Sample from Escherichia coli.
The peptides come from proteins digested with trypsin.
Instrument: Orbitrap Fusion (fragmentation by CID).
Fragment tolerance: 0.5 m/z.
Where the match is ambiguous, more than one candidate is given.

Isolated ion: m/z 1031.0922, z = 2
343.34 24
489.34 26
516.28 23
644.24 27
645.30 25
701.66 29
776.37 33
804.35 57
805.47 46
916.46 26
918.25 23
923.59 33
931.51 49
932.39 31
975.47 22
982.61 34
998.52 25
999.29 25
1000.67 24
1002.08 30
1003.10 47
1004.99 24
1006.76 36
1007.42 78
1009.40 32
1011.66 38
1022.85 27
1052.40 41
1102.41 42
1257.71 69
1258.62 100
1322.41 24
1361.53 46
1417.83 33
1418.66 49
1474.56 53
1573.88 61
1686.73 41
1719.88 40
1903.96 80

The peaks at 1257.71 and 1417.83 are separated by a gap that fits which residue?
The peaks are 160.12 apart, matching cysteine (C) with carbamidomethylation with residue mass 160.03.

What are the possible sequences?
- [TMT6plex]-ITAEC[Carbamidomethyl]PTQTEIVLK[TMT6plex] (99%)

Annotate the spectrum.
489.34 [y2 +LK[TMT6plex]], 701.66 [y4 +IV], 931.51 [y6 +TE], 1257.71 [y9 +PTQ], 1417.83 [y10 +C[Carbamidomethyl]], 343.34 [b1 +[TMT6plex]-I], 644.24 [b4 +TAE], 804.35 [b5 +C[Carbamidomethyl]], 776.37 [a5], 1022.85 [precursor-NH3 2+], 932.39 [y6 isotope]